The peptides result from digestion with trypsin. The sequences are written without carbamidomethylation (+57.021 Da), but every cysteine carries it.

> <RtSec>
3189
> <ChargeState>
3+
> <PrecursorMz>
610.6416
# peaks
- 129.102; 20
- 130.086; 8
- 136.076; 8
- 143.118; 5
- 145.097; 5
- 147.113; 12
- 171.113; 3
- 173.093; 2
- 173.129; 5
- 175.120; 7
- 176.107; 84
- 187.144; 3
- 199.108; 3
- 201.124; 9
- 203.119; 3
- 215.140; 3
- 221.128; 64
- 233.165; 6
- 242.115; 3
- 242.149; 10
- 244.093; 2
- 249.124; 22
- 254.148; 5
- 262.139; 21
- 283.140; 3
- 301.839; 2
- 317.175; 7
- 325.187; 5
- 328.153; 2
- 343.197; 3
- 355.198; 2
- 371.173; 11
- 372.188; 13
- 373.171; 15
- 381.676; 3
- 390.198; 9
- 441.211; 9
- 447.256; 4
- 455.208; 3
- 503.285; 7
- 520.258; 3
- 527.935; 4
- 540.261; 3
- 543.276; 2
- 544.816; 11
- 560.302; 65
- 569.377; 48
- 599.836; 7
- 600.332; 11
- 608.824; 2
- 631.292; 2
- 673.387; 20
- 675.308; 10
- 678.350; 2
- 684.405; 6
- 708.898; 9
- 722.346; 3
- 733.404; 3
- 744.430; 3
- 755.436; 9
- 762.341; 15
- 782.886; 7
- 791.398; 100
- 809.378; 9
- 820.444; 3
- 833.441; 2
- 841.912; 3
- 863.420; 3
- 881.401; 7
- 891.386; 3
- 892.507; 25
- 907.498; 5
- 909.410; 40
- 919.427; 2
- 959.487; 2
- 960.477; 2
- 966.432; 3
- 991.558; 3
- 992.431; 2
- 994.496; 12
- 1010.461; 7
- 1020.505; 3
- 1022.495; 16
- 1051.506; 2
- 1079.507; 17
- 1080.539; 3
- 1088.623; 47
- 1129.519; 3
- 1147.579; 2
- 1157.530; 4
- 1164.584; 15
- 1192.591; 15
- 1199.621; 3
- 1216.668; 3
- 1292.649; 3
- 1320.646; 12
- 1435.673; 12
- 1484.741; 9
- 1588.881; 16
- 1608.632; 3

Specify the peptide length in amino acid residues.
The peptide is 15 residues long.

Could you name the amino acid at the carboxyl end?
Lysine (K).

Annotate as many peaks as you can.
y1 +K at 147.113; y2 +D at 262.139; y3 +Q at 390.198; y4 +L at 503.285; y5 +G at 560.302; y6 +I at 673.387; y7 +F at 820.444; y8 +S at 907.498; y11²⁺ +RYE at 678.350; y12 +E at 1484.741; y13²⁺ +P at 791.398; y13³⁺ at 527.935; y14²⁺ +T at 841.912; b2 +FT at 249.124; b8 at 1010.461; b9 +F at 1157.530; y1-H2O at 129.102; y1-NH3 at 130.086; y3-H2O at 372.188; y3-NH3 at 373.171; y5-NH3 at 543.276; y13-NH3²⁺ at 782.886; a2 at 221.128; internal TPE at 328.153; internal PERYE at 675.308; internal PERYES at 762.341; immonium Y at 136.076

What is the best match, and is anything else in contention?
  FTPERYESFIGLQDK, almost certain
Further peaks fit a co-eluting peptide: AGITASIQPVHADPAILR [z=3] - y1 at 175.120; b3 at 242.149; b4 at 343.197; y5 at 569.377; y6 at 684.405; y7 at 755.436; y10 at 1088.623; y15 at 1588.881